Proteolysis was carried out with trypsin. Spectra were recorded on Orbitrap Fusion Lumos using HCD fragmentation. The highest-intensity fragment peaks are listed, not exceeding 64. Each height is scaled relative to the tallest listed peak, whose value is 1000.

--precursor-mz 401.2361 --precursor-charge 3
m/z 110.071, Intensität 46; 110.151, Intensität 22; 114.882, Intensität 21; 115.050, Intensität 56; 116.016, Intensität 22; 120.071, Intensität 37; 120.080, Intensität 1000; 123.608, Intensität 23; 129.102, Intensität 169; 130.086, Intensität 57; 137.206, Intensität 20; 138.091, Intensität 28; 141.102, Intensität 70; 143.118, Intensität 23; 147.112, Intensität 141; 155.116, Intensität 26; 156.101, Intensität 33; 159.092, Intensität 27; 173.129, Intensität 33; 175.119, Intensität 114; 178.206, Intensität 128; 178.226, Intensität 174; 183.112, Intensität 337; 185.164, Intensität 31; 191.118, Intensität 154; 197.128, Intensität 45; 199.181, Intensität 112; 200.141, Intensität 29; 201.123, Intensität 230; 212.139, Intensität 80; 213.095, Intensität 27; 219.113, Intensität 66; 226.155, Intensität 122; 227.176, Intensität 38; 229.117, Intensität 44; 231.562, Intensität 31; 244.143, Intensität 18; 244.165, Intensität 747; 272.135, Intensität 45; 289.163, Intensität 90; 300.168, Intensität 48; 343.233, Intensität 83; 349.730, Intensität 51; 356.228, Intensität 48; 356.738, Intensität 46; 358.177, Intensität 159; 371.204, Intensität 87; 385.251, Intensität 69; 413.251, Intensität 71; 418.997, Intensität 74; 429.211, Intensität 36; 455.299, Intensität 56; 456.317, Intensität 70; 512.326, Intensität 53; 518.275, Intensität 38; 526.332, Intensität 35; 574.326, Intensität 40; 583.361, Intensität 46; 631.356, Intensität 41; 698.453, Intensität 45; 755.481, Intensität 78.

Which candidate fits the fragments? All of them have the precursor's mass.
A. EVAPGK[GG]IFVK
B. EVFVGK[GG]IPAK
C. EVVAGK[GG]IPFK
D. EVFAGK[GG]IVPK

Result: D, EVFAGK[GG]IVPK. Matches (b and y ions) = 3 for A, 2 for B, 2 for C and 8 for D.

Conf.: confident, 99%
Peak annotations:
* 120.080 = immonium F
* 129.102 = y1-H2O
* 130.086 = y1-NH3
* 147.112 = y1
* 191.118 = FA-CO internal
* 197.128 = VP internal
* 201.123 = a2
* 219.113 = FA internal
* 226.155 = y2-H2O
* 229.117 = b2
* 244.165 = y2
* 300.168 = GK[GG] internal
* 343.233 = y3
* 349.730 = y5^2
* 356.228 = K[GG]I internal
* 358.177 = b3-H2O
* 371.204 = AGK[GG] internal
* 413.251 = GK[GG]I internal
* 429.211 = b4-H2O
* 455.299 = K[GG]IV internal
* 456.317 = y4
* 698.453 = y5
* 755.481 = y6